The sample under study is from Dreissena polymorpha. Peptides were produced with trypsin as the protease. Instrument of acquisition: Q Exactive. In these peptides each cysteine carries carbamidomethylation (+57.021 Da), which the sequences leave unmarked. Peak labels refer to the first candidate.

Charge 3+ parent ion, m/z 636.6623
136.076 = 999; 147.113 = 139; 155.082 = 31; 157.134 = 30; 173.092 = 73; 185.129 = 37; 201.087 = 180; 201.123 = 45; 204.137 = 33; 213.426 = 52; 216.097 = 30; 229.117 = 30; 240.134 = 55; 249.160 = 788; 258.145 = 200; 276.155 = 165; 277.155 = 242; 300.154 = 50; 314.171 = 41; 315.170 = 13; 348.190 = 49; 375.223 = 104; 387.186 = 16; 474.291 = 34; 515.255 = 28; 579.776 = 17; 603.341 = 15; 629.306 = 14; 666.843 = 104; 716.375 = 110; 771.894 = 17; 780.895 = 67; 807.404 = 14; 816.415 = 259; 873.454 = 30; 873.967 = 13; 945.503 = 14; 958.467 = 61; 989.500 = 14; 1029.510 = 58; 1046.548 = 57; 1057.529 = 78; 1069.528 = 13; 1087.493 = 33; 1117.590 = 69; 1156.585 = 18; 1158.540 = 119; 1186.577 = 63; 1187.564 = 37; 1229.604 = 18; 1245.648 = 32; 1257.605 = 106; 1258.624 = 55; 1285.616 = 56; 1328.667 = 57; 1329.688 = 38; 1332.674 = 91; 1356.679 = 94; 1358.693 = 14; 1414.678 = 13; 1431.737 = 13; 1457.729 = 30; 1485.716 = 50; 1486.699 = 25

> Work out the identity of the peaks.
imm(Y)	136.076
y1	147.113
internal-AT-18	155.082
internal-LA-28	157.134
internal-AT	173.092
internal-LA	185.129
internal-AE	201.087
internal-EV-28	201.123
internal-SQ	216.097
internal-EV	229.117
a2	249.160
y2-18	258.145
y2	276.155
b2	277.155
internal-AEV	300.154
internal-LAE	314.171
b3	348.190
y3	375.223
internal-AEVS	387.186
y4	474.291
y5	603.341
y12^2	666.843
y13^2	716.375
y14-18^2	771.894
y14^2	780.895
y15-18^2	807.404
y15^2	816.415
y8	945.503
y9-17	1029.510
y9	1046.548
y10	1117.590
y11	1245.648
y12	1332.674
y13	1431.737

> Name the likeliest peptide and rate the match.
YLAEVSQATARDEVVEK
Confidence: secure

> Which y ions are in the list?
y1, y2, y3, y4, y5, y8, y9, y10, y11, y12, y13, y14 and y15.

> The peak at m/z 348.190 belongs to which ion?
m/z 348.190 corresponds to b3, i.e. the first 3 residues (YLA), charge 1+.